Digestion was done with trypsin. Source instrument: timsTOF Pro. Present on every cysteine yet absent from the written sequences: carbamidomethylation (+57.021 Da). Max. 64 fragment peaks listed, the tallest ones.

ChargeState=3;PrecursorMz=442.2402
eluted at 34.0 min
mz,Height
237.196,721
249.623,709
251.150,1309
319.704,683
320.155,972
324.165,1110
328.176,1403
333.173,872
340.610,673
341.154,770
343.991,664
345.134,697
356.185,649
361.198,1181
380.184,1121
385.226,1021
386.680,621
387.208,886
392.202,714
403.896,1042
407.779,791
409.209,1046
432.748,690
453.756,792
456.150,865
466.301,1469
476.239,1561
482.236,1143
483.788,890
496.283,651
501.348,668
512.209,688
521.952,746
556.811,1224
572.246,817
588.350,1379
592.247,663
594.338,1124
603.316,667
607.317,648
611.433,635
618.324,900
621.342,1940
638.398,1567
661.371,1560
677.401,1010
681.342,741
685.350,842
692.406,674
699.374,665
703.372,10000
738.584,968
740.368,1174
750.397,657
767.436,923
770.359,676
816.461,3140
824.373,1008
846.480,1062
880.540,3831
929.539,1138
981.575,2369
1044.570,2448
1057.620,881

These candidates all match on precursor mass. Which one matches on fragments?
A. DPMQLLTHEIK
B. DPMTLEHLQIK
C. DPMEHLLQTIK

Result: B, DPMTLEHLQIK. b and y ions matched to peaks: 2 for A, 8 for B and 2 for C.

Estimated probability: 99%
What each peak is:
319.704: y5^2
403.896: y10^3
501.348: y4
556.811: y9^2
638.398: y5
767.436: y6
824.373: b7
880.540: y7
981.575: y8